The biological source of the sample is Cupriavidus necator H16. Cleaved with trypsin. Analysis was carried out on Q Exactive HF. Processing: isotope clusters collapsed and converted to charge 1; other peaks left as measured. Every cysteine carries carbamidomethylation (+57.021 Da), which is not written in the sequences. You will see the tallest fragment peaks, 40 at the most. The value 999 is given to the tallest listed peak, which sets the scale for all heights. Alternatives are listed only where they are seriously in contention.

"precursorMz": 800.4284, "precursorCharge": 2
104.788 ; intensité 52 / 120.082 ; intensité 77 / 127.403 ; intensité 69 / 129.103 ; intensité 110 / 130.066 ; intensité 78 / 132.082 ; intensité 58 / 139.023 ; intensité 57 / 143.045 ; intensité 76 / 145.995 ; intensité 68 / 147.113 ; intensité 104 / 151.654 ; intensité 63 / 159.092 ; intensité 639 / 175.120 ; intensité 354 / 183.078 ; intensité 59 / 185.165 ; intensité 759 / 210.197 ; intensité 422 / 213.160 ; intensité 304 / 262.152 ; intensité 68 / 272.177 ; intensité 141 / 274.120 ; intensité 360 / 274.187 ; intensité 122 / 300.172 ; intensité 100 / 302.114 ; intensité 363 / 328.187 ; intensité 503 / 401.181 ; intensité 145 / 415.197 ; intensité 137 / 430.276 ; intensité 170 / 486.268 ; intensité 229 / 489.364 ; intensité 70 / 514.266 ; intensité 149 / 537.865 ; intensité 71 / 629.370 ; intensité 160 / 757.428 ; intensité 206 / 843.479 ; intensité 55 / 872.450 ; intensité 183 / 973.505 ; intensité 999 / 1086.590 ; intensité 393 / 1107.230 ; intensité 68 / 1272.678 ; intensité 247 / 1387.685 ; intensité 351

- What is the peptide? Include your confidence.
  1. IVDWLTDQAQGVVR [firm, 99%]

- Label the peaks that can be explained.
  - 159.09: immonium W
- 175.12: y1
- 185.17: a2
- 213.16: b2
- 272.18: WL-CO internal
- 274.12: DW-CO internal
- 274.19: y2
- 300.17: WL internal
- 302.11: DW internal
- 328.19: b3
- 401.18: VDW internal
- 415.20: DWL internal
- 430.28: y4
- 486.27: a4
- 514.27: b4
- 629.37: y6
- 757.43: y7
- 872.45: y8
- 973.51: y9
- 1086.59: y10
- 1272.68: y11
- 1387.69: y12

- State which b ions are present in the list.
  b2, b3 and b4.

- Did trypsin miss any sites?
  None present.

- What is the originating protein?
  Adenylosuccinate synthetase (purA, A0AAE5ZFE8), residues 27 to 40.

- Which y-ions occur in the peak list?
  y1, y2, y4, y6, y7, y8, y9, y10, y11 and y12.